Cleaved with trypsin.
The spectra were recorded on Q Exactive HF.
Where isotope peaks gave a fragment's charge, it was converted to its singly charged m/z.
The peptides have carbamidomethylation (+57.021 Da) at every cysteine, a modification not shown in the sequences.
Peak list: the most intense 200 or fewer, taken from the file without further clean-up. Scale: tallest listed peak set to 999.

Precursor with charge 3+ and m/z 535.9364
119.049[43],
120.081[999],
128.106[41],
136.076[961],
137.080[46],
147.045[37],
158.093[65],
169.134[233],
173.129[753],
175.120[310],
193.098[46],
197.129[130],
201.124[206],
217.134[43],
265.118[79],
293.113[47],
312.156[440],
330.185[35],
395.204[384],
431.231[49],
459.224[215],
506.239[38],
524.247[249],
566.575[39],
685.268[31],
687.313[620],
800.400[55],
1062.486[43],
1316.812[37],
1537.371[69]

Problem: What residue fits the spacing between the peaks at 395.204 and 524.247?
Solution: The distance between the peaks is 129.043, which fits the residue mass of glutamate (E), 129.043.

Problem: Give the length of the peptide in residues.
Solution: Its length is 13 residues.

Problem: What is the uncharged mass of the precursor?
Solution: 1604.787 Da. Working: subtract the proton mass 1.00728 from the m/z, then multiply by 3.

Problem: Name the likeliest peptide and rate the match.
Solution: TVFPVDFIYEGYR
Chance of being right: 0.99

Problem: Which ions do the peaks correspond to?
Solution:
- Imm-F, 120.081
- Imm-Y, 136.076
- Imm-Y isotope, 137.080
- y(1)-NH3, 158.093
- internal PV-CO, 169.134
- a(2), 173.129
- y(1), 175.120
- internal PV, 197.129
- b(2), 201.124
- internal YE-CO, 265.118
- internal YE, 293.113
- internal PVD, 312.156
- b(3)-H2O, 330.185
- y(3), 395.204
- internal FPVD, 459.224
- y(4)-H2O, 506.239
- y(4), 524.247
- y(5), 687.313
- y(6), 800.400
- y(8), 1062.486

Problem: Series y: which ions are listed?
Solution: y1, y3, y4, y5, y6 and y8.